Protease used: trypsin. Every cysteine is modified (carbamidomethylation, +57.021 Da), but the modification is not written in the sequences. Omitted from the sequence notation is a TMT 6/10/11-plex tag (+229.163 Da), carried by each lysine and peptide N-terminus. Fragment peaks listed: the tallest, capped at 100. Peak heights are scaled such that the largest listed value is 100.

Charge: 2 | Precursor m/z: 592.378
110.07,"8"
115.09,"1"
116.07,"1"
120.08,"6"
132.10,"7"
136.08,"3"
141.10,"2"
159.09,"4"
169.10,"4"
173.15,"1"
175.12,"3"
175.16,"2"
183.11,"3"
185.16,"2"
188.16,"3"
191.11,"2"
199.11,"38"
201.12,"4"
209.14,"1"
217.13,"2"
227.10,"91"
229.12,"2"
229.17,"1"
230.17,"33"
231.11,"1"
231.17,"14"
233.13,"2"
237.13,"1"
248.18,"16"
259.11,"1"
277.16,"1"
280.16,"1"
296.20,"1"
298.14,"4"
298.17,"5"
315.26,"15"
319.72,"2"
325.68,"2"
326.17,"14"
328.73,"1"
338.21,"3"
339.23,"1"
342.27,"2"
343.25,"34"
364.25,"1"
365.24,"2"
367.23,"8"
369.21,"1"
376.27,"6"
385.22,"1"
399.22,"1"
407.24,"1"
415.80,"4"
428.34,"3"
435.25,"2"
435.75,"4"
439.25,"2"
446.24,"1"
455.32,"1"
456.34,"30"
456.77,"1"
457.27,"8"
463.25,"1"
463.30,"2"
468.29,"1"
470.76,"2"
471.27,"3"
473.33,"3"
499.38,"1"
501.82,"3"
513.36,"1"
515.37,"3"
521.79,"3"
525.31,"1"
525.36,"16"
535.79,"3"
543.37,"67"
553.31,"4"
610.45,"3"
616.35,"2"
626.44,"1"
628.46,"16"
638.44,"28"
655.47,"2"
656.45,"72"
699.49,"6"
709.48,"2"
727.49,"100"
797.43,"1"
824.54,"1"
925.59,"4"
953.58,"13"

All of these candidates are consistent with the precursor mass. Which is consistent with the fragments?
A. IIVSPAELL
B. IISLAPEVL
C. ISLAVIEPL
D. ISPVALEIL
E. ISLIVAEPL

B, which is IISLAPEVL.

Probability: 99%
Peak assignments: 132.10: y1, 141.10: int. AP-CO, 169.10: int. AP, 183.11: int. IS-H2O, 199.11: int. PE-CO, 201.12: int. IS, 227.10: int. PE, 229.12: int. EV, 230.17: whole tag, 231.17: y2, 298.14: int. APE, 315.26: a1, 326.17: int. PEV, 343.25: b1, 369.21: int. SLAP, 428.34: a2, 439.25: y4-H2O, 456.34: b2, 457.27: y4, 515.37: a3, 525.36: b3-H2O, 543.37: b3, 628.46: a4, 638.44: b4-H2O, 656.45: b4, 699.49: a5, 709.48: b5-H2O, 727.49: b5, 824.54: b6, 925.59: a7, 953.58: b7